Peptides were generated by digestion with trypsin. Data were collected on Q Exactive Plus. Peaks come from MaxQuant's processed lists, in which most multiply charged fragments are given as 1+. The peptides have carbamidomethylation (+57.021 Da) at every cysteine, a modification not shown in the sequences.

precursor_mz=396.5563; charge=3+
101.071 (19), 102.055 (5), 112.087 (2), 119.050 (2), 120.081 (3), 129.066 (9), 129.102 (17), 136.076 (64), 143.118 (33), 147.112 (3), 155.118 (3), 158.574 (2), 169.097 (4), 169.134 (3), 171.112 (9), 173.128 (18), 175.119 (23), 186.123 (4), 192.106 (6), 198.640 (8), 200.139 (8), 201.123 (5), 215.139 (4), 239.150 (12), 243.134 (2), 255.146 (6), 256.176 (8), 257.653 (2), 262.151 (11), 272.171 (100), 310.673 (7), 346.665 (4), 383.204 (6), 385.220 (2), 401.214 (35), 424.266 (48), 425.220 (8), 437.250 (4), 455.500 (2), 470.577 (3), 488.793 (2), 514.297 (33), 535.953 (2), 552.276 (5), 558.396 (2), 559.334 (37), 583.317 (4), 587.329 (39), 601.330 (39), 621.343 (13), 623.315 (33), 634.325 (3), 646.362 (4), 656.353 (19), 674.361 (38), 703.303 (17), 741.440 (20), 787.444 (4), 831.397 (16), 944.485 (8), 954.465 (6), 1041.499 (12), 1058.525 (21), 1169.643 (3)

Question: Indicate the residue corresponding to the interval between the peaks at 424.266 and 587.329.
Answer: Gap: 163.063 | Match: tyrosine (Y) | Residue mass: 163.063

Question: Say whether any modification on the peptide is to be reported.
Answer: No, none to report.

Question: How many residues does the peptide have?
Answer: 10 residues.

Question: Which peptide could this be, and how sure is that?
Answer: VRPAYSLEPR
Confidence in the match: very strong

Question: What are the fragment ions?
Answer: y1 = 175.119 | y2 = 272.171 | y3 = 401.214 | y4 = 514.297 | y4^2+ = 257.653 | y5 = 601.330 | b2 = 256.176 | b4 = 424.266 | b5 = 587.329 | b6 = 674.361 | b7 = 787.444 | y2-NH3 = 255.146 | y3-H2O = 383.204 | y3-H2O^2+ = 192.106 | y5-H2O = 583.317 | b2-NH3 = 239.150 | b6-H2O = 656.353 | b7-H2O^2+ = 385.220 | a5 = 559.334 | a6 = 646.362 | PA internal = 169.097 | SL-CO internal = 173.128 | SL internal = 201.123 | LE-CO internal = 215.139 | LE internal = 243.134 | E immonium = 102.055 | R-NH3 immonium = 112.087 | Y immonium = 136.076

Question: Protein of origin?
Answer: RNA-binding protein 15 (RBM15, Q96T37), residues 339 to 348.